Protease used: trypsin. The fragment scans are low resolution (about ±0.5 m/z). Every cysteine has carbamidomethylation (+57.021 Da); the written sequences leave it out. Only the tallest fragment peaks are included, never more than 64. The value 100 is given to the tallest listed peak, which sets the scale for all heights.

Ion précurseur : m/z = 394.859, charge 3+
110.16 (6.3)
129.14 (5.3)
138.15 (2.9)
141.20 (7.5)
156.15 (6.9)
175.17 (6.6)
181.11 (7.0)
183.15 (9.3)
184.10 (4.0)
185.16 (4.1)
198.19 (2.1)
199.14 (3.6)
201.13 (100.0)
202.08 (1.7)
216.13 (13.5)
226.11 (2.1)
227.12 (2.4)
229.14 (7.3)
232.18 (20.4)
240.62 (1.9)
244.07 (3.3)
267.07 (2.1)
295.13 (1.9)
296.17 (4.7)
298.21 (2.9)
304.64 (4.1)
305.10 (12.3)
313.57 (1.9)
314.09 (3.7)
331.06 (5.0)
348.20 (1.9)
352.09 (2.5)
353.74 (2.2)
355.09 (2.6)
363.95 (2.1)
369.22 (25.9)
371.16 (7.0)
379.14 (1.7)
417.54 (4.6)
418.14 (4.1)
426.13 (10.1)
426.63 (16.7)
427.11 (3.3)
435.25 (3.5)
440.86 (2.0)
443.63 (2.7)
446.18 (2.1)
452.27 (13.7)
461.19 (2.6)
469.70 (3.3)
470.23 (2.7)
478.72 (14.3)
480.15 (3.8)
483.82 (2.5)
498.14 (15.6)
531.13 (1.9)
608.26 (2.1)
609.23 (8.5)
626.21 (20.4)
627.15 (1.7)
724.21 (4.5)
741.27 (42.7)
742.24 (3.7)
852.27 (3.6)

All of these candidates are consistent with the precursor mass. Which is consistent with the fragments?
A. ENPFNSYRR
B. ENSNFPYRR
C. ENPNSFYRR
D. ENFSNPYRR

B, i.e. ENSNFPYRR.

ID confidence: 99%
Interpreted peaks: 175.17 (y1); 296.17 (y4(2+)); 470.23 (y7(2+)); 244.07 (b2); 226.11 (b2-H2O); 216.13 (a2); 426.63 (b7(2+) or y6(2+))